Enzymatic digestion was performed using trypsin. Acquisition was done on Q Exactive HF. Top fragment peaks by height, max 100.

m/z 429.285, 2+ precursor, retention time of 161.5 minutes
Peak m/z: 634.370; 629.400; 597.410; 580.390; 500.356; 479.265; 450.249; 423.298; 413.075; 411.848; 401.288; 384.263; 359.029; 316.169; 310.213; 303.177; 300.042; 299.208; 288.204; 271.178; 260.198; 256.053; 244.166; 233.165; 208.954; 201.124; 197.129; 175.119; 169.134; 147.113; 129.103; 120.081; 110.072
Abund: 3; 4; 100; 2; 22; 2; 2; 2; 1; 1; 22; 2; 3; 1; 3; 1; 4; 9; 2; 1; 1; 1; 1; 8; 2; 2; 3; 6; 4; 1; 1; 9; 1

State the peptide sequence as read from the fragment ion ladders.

The precursor, m/z 429.285 with charge state 2+, has neutral mass 856.555 Da.

Series: y; read from: C-terminus; start: water plus a proton (19.018):
y1 175.119: +156.101 = R
y2 288.204: +113.085 = L/I
y3 401.288: +113.084 = L/I
y4 500.356: +99.068 = V
y5 597.410: +97.054 = P
From the last y ion to the intact peptide (MH+): 260.15 = a mass that would fit F + L/I

These steps get as far as <260.15>PVLLR, leaving the gaps open. Any L could be I.

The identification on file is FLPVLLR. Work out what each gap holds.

260.15 Da is FL, whose residues add up to 260.152.
Its calculated mass is 856.553 Da, and the precursor gives 856.555.

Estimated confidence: high
Fragment matches:
| m/z | ion |
|---|---|
| 120.081 | imm. F |
| 169.134 | int PV-CO |
| 175.119 | y1 |
| 197.129 | int PV |
| 233.165 | a2 |
| 271.178 | y2-NH3 |
| 288.204 | y2 |
| 299.208 | y5^2 |
| 310.213 | int LPV |
| 384.263 | y3-NH3 |
| 401.288 | y3 |
| 423.298 | int LPVL |
| 500.356 | y4 |
| 597.410 | y5 |